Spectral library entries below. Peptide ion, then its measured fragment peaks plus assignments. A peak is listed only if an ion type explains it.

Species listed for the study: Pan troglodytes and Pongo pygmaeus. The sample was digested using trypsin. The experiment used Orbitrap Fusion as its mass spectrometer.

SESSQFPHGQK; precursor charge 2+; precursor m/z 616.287
110.072 [458] <H immonium>
147.111 [311] <y1>
189.087 [725] <a2>
217.081 [578] <b2>
304.114 [264] <b3>
469.250 [464] <y4>
713.366 [732] <y6>
824.400 [370] <y7-17>
841.429 [486] <y7>
928.449 [348] <y8>
1015.500 [999] <y9>
Match confidence: high

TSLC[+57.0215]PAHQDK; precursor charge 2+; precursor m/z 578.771
110.071 [105] <H immonium>
133.043 [88] <C(cam) immonium>
189.085 [183] <b2>
262.144 [67] <y2>
284.163 [168] <b3-18>
302.170 [71] <b3>
390.203 [81] <y3>
434.215 [88] <internal PAHQ>
462.206 [73] <b4>
527.255 [161] <y4>
549.237 [129] <internal PAHQD>
695.341 [999] <y6>
837.362 [56] <y7-18>
838.360 [119] <y7-17>
855.377 [466] <y7>
968.458 [112] <y8>
1156.545 [137] <precursor>
Match confidence: high